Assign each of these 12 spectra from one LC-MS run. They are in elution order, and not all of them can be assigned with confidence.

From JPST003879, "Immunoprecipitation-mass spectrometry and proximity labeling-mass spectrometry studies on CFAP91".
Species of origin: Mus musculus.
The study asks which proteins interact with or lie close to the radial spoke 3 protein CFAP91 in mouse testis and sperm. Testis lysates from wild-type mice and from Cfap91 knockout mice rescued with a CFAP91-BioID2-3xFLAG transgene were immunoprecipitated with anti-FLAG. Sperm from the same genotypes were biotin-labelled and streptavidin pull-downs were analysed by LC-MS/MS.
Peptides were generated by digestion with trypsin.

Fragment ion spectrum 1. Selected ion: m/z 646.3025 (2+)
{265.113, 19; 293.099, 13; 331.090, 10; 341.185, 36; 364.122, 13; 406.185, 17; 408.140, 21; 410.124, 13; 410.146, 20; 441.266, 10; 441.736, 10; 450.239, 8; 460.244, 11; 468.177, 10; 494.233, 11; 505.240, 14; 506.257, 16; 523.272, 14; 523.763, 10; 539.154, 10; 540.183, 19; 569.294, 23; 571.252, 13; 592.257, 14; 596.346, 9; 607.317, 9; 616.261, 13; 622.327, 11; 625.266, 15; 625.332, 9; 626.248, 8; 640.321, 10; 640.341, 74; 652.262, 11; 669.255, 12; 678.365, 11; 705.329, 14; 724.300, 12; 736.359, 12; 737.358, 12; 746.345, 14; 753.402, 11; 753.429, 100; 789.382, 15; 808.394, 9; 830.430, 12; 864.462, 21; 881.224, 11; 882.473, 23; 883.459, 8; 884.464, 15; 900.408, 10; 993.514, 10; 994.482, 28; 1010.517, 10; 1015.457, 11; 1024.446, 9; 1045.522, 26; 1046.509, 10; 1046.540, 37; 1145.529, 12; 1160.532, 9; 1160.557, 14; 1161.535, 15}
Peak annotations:
* 569.294 = y4
* 640.341 = y5 +A
* 753.429 = y6 +L
* 882.473 = y7 +E
* 441.736 = y7++
* 1045.522 = y8 +Y
* 523.272 = y8++
* 1160.557 = y9 +D
* 652.262 = b5
* 622.327 = y5-H2O
* 864.462 = y7-H2O
* 408.140 = int(DYE)
* 494.233 = int(AEVH(+57.02))
Candidate sequences:
1. MDYELAEVH(+57.02)K, probability 50%
2. MDYELAE(+57.02)VHK, probability 25%

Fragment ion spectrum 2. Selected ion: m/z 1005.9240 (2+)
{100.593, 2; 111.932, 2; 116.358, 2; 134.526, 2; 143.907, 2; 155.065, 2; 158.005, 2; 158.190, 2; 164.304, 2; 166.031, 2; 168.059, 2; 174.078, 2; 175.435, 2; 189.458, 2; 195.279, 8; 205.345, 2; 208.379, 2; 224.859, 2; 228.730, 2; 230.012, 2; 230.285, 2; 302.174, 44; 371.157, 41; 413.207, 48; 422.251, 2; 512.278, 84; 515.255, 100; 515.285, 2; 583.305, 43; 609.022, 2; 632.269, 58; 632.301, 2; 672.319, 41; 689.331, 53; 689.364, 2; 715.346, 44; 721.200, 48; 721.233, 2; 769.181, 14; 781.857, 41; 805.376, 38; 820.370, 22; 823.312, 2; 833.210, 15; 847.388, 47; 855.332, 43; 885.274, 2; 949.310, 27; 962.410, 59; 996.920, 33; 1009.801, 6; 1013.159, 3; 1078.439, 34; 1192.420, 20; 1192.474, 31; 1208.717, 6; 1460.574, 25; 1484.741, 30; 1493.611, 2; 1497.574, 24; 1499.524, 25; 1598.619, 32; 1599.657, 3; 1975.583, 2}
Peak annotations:
* 515.255 = y4
* 689.331 = y6 +SS
* 847.388 = y8 +GT
* 962.410 = y9 +D
* 1192.474 = y11 +DD
* 1598.619 = y14 +VC(+57.02)F
* 413.207 = b3 +(+57.02)-LNQ
* 512.278 = b4 +V
* 672.319 = b5 +C(+57.02)
* 855.332 = y15-NH3++
* 996.920 = precursor-H2O++
Candidate sequences:
1. (+57.02)-LNQVC(+57.02)FDDDGTSSPQDR, probability 75%

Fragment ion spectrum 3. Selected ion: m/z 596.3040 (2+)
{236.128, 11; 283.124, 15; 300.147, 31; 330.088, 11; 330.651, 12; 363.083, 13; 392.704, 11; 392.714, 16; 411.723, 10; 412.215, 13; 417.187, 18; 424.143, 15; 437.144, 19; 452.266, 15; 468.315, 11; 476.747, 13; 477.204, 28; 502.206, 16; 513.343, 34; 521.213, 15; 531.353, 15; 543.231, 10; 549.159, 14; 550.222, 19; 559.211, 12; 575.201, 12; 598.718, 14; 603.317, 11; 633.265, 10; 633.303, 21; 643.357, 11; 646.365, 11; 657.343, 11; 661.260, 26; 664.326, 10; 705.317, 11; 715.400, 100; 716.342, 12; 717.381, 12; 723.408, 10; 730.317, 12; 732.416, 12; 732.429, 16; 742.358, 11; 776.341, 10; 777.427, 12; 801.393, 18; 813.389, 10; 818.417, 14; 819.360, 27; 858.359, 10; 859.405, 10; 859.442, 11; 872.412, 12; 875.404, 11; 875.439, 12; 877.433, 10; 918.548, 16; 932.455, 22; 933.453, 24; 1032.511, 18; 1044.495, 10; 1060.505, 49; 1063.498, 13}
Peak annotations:
* 477.204 = y4
* 513.343 = b4
* 715.400 = b6 +SD
* 875.439 = b7 +C(+57.02)
* 932.455 = b8 +G
* 1060.505 = b9 +Q
* 661.260 = y6-H2O
* 875.404 = y8-H2O
* 1032.511 = a9
* 933.453 = b8 isotope
Candidate sequences:
1. (+57.02)-KITISDC(+57.02)GQL, probability 40%

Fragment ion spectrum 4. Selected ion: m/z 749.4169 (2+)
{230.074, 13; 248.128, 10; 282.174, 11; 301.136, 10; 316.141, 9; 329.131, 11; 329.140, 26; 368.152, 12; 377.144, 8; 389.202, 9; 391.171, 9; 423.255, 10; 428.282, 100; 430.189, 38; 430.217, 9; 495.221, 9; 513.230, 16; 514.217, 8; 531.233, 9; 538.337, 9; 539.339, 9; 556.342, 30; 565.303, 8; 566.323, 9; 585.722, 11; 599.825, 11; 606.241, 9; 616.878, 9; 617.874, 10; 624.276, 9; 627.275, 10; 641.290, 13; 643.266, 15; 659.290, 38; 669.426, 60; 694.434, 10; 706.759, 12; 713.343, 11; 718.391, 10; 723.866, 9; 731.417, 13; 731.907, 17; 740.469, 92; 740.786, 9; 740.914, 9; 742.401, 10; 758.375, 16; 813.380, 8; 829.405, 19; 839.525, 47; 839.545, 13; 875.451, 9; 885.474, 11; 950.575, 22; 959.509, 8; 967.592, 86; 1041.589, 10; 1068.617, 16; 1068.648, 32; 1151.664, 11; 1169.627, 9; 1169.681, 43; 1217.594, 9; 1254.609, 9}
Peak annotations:
* 428.282 = y4
* 556.342 = y5 +Q
* 669.426 = y6 +L
* 740.469 = y7 +A
* 839.525 = y8 +V
* 967.592 = y9 +Q
* 1068.648 = y10 +T
* 1169.681 = y11 +T
* 230.074 = b2 +(+57.02)-GD
* 329.140 = b3 +V
* 430.189 = b4 +T
* 531.233 = b5 +T
* 659.290 = b6 +Q
* 758.375 = b7 +V
* 829.405 = b8 +A
* 950.575 = y9-NH3
* 1151.664 = y11-H2O
* 513.230 = b5-H2O
* 641.290 = b6-H2O
* 740.914 = precursor-NH3++
Candidate sequences:
1. (+57.02)-GDVTTQVALQPALK, probability 75%

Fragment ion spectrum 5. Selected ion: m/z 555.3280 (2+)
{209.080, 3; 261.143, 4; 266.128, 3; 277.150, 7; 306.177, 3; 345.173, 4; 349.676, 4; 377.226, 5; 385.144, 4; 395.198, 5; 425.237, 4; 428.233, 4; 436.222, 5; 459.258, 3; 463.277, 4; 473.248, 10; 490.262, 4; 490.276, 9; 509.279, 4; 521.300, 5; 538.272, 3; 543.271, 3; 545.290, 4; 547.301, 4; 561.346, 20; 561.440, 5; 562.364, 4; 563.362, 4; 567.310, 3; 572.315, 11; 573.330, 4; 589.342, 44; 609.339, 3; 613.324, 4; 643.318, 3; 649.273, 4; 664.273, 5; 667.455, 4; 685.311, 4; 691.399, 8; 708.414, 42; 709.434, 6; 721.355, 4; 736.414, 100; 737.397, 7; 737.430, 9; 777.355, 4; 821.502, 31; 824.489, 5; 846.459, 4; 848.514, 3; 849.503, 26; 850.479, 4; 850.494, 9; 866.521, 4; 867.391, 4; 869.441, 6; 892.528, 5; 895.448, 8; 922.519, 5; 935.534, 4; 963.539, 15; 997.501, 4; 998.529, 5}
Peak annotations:
* 521.300 = y4
* 490.276 = b3 +(+57.02)-RYL
* 589.342 = b4 +V
* 736.414 = b5 +F
* 849.503 = b6 +I
* 963.539 = b7 +N
* 473.248 = b3-NH3
* 572.315 = b4-NH3
* 561.346 = a4
* 708.414 = a5
* 821.502 = a6
Candidate sequences:
1. (+57.02)-RYLVFINK, probability 35%

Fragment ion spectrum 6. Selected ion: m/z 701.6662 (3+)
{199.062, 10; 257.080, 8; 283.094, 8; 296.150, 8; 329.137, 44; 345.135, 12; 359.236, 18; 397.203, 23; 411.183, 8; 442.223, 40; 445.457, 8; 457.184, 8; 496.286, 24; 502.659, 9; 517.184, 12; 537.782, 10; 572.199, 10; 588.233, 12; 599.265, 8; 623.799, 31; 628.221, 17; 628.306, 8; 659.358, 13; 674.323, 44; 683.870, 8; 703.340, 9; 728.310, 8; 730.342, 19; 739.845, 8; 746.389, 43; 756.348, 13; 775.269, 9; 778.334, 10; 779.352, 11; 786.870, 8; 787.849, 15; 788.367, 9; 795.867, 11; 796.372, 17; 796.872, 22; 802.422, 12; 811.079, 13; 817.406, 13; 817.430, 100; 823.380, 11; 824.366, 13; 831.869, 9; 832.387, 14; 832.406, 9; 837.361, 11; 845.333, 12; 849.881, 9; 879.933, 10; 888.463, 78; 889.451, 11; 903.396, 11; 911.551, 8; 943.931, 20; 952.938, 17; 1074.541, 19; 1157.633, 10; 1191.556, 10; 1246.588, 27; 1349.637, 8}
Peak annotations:
* 359.236 = y3 +LAR
* 659.358 = y5 +YH
* 746.389 = y6 +S
* 817.430 = y7 +A
* 888.463 = y8 +A
* 1074.541 = y9 +W
* 537.782 = y9++
* 1246.588 = y11 +GD
* 623.799 = y11++
* 674.323 = y12++ +T
* 795.867 = y14++ +NE
* 442.223 = b4
* 756.348 = b7 +ANE
* 786.870 = y14-H2O++
* 943.931 = y17-NH3++
* 345.135 = int(NET)
* 796.372 = y14++ isotope
* 796.872 = y14++ 2nd isotope
Candidate sequences:
1. (+57.02)-AAEIANETGDWAASYHLAR, probability 75%

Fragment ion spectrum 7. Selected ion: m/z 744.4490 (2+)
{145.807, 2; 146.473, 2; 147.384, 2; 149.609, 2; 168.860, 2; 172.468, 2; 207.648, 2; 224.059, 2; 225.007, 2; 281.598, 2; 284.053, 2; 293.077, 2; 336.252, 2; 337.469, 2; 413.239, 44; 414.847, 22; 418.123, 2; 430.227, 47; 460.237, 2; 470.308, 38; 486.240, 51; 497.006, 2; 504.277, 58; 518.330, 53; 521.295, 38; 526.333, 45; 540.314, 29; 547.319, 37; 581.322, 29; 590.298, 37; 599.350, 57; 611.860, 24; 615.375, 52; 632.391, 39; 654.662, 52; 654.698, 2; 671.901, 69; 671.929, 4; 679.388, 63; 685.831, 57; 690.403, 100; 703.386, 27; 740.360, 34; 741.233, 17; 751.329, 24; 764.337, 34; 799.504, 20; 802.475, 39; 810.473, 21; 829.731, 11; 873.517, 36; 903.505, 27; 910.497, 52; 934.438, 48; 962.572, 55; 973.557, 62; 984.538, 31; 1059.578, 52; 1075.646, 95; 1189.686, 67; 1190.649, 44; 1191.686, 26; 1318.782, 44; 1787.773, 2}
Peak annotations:
* 615.375 = y5
* 799.504 = y7 +LA
* 962.572 = y8 +Y
* 1075.646 = y9 +L
* 1189.686 = y10 +N
* 526.333 = b4
* 802.475 = b6 +YL
* 873.517 = b7 +A
* 984.538 = b8-NH3
* 504.277 = int(NLYL)
Candidate sequences:
1. (+57.02)-LKNLYLAQNLLK, probability 55%

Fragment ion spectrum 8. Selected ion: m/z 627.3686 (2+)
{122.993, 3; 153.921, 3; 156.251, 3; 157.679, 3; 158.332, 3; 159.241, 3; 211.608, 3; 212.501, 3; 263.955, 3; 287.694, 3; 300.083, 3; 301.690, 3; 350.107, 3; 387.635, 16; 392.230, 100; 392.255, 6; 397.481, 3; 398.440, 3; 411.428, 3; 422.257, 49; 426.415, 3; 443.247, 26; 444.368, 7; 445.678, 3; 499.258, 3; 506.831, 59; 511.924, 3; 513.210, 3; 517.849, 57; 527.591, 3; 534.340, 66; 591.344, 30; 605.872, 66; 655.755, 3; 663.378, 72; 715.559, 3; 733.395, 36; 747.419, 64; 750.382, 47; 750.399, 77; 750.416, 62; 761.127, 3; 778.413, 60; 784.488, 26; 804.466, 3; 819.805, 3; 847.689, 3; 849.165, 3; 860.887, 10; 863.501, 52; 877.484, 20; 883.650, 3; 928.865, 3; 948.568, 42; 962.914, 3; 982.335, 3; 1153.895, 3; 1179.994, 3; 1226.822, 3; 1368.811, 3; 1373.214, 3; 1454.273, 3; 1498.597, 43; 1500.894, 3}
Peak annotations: nothing assigned
Candidate sequences: no peptide assigned

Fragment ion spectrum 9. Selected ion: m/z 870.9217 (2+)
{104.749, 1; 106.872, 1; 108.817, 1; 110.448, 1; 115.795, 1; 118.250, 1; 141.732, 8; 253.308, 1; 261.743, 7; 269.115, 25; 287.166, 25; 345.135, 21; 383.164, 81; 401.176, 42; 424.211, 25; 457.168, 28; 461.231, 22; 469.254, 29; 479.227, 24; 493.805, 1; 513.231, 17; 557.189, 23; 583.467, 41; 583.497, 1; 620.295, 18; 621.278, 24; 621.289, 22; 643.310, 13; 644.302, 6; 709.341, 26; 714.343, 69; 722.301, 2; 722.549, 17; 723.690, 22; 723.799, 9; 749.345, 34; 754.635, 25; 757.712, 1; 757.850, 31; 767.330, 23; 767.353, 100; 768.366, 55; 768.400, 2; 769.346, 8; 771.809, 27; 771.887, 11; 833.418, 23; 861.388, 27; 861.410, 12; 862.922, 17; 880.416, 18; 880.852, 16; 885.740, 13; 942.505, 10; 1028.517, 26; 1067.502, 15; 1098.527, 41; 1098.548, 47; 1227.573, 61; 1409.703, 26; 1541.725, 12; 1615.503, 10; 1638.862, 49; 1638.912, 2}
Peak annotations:
* 620.295 = y5
* 767.353 = y6 +F
* 1098.548 = y9 +AFI
* 1227.573 = y10 +E
* 1541.725 = y13 +NSL
* 401.176 = b4
* 643.310 = b6 +LE
* 714.343 = b7 +A
* 861.410 = b8 +F
* 749.345 = y6-H2O
* 1409.703 = y12-H2O
* 383.164 = b4-H2O
* 833.418 = a8
Candidate sequences:
1. (+57.02)-AANSLEAFIFETQDK, probability 75%

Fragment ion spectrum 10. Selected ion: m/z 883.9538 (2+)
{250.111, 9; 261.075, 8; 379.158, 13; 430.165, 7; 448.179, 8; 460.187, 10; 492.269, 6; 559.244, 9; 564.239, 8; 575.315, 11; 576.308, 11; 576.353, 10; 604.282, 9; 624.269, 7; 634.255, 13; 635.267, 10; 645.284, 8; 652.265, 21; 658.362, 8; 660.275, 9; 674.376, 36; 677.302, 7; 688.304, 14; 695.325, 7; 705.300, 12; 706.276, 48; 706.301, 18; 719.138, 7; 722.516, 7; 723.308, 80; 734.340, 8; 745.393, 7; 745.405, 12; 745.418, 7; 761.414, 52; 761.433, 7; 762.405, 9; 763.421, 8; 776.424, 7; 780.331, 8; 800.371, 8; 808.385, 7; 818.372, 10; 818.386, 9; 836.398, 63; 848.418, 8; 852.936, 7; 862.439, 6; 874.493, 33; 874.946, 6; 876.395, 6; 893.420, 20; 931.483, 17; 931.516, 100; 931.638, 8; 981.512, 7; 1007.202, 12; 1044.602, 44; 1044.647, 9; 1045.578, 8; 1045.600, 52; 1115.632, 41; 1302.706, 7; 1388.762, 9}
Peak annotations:
* 575.315 = y5
* 674.376 = y6 +V
* 761.414 = y7 +S
* 874.493 = y8 +L
* 931.516 = y9 +G
* 1044.602 = y10 +I
* 1115.632 = y11 +A
* 1388.762 = y13 +SW
* 745.405 = y14++ +T
* 379.158 = b3 +(+57.02)-GYT
* 652.265 = b5 +SW
* 723.308 = b6 +A
* 836.398 = b7 +I
* 893.420 = b8 +G
* 448.179 = b4-H2O
* 634.255 = b5-H2O
* 705.300 = b6-H2O
* 818.386 = b7-H2O
* 874.946 = precursor-H2O++
* 1045.600 = y10 isotope
Candidate sequences:
1. (+57.02)-GYTSWAIGLSVTDLAR, probability 55%

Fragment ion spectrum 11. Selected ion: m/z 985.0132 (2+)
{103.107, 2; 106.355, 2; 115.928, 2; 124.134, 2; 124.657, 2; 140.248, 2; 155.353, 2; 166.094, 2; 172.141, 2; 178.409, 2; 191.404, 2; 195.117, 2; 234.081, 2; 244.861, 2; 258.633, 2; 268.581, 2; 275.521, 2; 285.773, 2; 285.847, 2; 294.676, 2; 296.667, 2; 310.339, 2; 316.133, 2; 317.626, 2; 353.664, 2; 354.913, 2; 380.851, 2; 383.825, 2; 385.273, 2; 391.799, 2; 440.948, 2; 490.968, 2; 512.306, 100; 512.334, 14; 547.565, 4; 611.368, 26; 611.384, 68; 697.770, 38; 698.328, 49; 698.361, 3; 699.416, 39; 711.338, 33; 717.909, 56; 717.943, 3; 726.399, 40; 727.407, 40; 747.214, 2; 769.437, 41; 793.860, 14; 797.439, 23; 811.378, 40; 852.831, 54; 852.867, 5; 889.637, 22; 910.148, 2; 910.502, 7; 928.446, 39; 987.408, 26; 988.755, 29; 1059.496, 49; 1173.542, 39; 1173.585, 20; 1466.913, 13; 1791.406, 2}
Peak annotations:
* 928.446 = y8
* 1059.496 = y9 +M
* 512.306 = b4
* 611.384 = b5 +V
* 726.399 = b6 +D
* 797.439 = b7 +A
* 769.437 = a7
Candidate sequences:
1. (+57.02)-IIEVVDAIMTTAQSHQR, probability 25%

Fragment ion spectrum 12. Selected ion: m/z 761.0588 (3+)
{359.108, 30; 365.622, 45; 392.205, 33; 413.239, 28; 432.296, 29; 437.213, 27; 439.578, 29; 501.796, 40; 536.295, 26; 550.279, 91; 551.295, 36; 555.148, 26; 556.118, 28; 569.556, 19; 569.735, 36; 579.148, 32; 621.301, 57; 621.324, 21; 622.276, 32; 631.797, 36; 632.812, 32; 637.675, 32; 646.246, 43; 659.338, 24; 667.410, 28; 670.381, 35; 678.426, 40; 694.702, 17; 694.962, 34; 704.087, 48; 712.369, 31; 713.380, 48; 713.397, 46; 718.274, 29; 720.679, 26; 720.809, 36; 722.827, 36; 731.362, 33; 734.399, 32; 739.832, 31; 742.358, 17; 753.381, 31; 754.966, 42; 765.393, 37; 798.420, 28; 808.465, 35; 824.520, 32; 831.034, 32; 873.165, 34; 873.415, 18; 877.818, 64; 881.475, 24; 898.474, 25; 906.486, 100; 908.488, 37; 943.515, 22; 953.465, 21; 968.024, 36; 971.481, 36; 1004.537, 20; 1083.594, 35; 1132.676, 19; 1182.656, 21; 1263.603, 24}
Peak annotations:
* 392.205 = y4
* 550.279 = y6 +GT
* 621.324 = y7 +A
* 734.399 = y8 +I
* 906.486 = y10 +AT
* 1182.656 = y12 +YL
* 968.024 = y18++
* 622.276 = b5
* 971.481 = b8 +HLV
* 631.797 = b10++ +QY
* 953.465 = b8-H2O
* 765.393 = b13-H2O++
Candidate sequences:
1. (+57.02)-TTSFQHLVQYLATIAGTSGTK, probability 40%